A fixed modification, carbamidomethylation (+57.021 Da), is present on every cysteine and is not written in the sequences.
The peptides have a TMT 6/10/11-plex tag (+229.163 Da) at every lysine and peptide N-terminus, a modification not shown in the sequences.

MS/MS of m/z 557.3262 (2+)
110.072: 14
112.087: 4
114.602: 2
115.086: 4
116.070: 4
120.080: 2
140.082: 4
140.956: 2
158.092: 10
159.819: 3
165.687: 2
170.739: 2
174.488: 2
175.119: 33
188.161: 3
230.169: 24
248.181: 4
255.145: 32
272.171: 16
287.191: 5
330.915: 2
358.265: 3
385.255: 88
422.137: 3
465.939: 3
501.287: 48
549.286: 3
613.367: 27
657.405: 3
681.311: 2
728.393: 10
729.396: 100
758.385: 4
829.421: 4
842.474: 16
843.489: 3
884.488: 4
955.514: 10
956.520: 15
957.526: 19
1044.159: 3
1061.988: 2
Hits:
#1 GVDIDLPR | 99%
Modifications: only the fixed ones
Molecular formula: C46[13C]4H85N12[15N]O15
Calculated mass: 1112.6393 Da
Explained intensity: 76%
Bonds covered: 6 of 7
Neutral mass: 1112.638 Da
Residues the ladder does not order: I4-D5
Peak labels: 175.119 y1, 272.171 y2, 385.255 y3, 613.367 y5, 728.393 y6, 287.191 b1, 501.287 b3, 729.396 b5, 842.474 b6, 158.092 y1-NH3, 255.145 y2-NH3, 358.265 a2, 112.087 R-NH3 immonium, 230.169 tag ion

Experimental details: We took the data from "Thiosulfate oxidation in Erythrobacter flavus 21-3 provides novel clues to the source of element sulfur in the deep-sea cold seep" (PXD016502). Species of origin: Qipengyuania flava. The sample: strain: 21-3; genome: CP032228; material: cells; genotype: wild type; medium: 2216E marine broth in artificial seawater. Proteins were proteolysed with trypsin. MS2 spectra: HCD, acquired on Q Exactive Plus.